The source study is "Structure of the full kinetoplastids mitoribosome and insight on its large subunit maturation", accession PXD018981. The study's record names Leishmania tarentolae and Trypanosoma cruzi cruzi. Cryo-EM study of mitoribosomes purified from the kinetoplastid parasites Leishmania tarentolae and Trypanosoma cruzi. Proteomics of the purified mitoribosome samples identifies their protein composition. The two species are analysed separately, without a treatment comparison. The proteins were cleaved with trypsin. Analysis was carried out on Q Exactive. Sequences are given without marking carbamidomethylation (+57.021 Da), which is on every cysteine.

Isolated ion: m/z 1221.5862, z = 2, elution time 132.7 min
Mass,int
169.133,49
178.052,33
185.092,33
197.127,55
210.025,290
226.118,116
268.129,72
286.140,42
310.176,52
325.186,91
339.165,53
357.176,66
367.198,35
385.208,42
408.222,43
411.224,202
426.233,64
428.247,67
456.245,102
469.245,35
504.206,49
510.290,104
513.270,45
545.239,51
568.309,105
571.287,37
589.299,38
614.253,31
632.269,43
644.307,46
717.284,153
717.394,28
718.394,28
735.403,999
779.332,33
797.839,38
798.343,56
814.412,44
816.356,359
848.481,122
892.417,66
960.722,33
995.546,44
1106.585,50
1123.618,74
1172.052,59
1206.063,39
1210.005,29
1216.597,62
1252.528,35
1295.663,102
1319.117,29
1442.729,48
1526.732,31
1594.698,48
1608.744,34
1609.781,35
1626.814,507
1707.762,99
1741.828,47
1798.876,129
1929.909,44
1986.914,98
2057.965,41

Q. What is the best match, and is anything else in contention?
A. VPSTAGMGDPSFGDQFLPQVTYK (99%)

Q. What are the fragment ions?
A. y6 (735.403), y14 (1626.814), b9 (816.356), y3 (411.224), y16 (1798.876), y7 (848.481), PQ internal (226.118), y4 (510.290), b5 (456.245), y11 (1295.663), b17 (1707.762), y18 (1986.914), PQV internal (325.186), y9 (1123.618), PST-H2O internal (268.129), a5 (428.247), PSTA internal (357.176), PQVT internal (426.233), y22 2+ (1172.052), b9-H2O (798.343), b2 (197.127), y2 (310.176), PSTAGM internal (545.239), y9-NH3 (1106.585), a2 (169.133), PSFGD internal (504.206), y12 (1442.729), b16 (1594.698), y15 (1741.828), b7 (644.307), b6 (513.270), y8 (995.546), y17 (1929.909), PSFGDQ internal (632.269), PST internal (286.140), b4 (385.208), y19 (2057.965), PQVTY internal (589.299), y14-NH3 (1609.781), b4-H2O (367.198), PS internal (185.092), y6-H2O (717.394)

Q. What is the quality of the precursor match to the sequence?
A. Using the theoretical m/z of 1221.5859, one obtains an error of +0.2 ppm.

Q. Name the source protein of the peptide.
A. Peptidyl-prolyl cis-trans isomerase (ECC02_006353, A0A7J6Y1K2, Trypanosoma cruzi), residues 124 to 146; number of other genes with the same peptide: 1.

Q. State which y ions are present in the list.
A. y2, y3, y4, y6, y7, y8, y9, y11, y12, y14, y15, y16, y17, y18, y19 and y22.

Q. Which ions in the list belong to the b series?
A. b2, b4, b5, b6, b7, b9, b16 and b17.